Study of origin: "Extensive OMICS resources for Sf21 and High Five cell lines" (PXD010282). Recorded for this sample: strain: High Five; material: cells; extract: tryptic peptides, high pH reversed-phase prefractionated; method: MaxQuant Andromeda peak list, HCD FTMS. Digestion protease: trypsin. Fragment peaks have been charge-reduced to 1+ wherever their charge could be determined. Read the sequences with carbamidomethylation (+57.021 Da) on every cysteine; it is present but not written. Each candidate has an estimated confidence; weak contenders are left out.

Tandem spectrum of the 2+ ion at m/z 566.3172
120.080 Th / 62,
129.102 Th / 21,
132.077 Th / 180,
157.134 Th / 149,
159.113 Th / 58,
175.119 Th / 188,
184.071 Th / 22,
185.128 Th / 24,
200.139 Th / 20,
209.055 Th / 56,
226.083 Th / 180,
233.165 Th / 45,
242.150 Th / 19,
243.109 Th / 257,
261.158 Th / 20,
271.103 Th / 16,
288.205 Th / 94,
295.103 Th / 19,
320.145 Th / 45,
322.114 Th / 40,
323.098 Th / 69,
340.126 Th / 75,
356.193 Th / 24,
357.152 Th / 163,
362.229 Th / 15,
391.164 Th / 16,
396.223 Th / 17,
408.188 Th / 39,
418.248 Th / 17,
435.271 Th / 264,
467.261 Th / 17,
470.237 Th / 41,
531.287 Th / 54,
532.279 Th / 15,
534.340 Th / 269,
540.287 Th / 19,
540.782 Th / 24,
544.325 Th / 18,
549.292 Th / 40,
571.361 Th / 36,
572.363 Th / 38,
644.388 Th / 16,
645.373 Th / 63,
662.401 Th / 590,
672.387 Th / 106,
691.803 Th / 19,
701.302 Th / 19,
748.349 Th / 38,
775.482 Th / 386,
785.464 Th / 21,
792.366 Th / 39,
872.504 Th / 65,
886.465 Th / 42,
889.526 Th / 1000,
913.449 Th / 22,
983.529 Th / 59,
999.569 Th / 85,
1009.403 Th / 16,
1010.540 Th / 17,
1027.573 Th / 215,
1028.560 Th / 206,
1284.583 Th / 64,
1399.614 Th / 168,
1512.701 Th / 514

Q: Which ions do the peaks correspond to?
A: 175.119 = y1 | 288.205 = y2 | 435.271 = y3 | 534.340 = y4 | 662.401 = y5 | 775.482 = y6 | 889.526 = y7 | 243.109 = b2 | 357.152 = b3 | 470.237 = b4 | 418.248 = y3-17 | 645.373 = y5-17 | 872.504 = y7-17 | 226.083 = b2-17 | 340.126 = b3-17 | 233.165 = internal FI-28 | 242.150 = internal IQ | 261.158 = internal FI | 356.193 = internal QNI | 120.080 = imm F

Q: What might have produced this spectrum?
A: NQNIQVFIR
Probability: 99%

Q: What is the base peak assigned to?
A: It is y7 at m/z 889.526: the last 7 residues (NIQVFIR), charge 1+.

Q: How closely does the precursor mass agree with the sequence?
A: From the calculated m/z, 566.3171, an error of +0.2 ppm follows.